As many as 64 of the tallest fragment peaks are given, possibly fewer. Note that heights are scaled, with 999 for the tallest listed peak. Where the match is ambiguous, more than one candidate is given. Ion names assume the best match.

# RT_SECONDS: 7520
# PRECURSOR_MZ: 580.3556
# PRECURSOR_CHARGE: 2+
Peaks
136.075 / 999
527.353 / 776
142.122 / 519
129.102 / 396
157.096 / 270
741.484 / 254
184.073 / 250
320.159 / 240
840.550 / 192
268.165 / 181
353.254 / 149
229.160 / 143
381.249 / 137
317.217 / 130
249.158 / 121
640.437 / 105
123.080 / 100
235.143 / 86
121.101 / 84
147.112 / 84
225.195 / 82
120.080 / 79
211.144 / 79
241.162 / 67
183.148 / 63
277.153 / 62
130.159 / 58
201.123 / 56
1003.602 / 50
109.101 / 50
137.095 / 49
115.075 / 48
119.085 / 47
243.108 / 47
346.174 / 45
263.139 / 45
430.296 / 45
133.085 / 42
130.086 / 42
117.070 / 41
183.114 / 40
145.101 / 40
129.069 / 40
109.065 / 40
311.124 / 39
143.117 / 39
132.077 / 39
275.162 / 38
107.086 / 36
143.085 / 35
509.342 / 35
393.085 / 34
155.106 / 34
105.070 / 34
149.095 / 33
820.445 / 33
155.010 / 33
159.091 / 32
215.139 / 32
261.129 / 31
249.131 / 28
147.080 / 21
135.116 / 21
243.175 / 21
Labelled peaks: 147.11 -> y1, 317.22 -> y3, 430.30 -> y4, 527.35 -> y5, 640.44 -> y6, 741.48 -> y7, 840.55 -> y8, 157.10 -> b1, 320.16 -> b2, 130.09 -> y1-NH3, 129.10 -> a1, 183.11 -> internal VT-H2O, 183.15 -> internal IP-CO, 201.12 -> internal VT, 211.14 -> internal IP, 215.14 -> internal TI, 235.14 -> internal YV-CO, 263.14 -> internal YV, 268.17 -> internal PLG, 381.25 -> internal IPLG, 136.08 -> Y immonium
Proposed peptide: [Carbamyl]-LYVTIPLGIK - high
PTMs: carbamylation on the N-terminus | Elemental formula: C56H94N12O14 | Calculated monoisotopic mass: 1158.7012 Da | Error: -4.0 ppm | Organism: Homo sapiens | Order taken from the database: G8-I9

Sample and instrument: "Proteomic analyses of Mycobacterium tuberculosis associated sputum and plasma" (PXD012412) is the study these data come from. The study's record names Mycobacterium tuberculosis and Homo sapiens. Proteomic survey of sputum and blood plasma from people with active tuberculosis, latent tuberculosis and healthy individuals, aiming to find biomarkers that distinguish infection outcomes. Proteins digested by filter-aided sample preparation (FASP) with trypsin; shotgun LC-MS/MS on an Ultimate 3000 nano-LC coupled to a Q Exactive mass spectrometer, data-dependent acquisition. Sample details: extract: FASP tryptic digest. Enzyme: trypsin. These are HCD spectra acquired on Q Exactive.